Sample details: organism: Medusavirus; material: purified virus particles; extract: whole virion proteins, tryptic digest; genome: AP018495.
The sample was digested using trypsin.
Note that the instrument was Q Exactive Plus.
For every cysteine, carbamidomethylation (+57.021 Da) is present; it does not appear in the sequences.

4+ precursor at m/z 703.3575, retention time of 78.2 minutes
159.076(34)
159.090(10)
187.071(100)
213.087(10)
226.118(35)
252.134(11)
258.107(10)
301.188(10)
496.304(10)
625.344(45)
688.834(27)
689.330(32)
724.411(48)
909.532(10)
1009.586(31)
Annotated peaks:
m/z 496.304: y4
m/z 625.344: y5
m/z 724.411: y6
m/z 1009.586: y9
m/z 187.071: b2
m/z 258.107: b3
m/z 159.076: a2
m/z 226.118: PQ internal
ID: DAAPQVAAEVHEAETNPATALVEAIHR
Confidence: 60%
Measured neutral mass: 2809.401 Da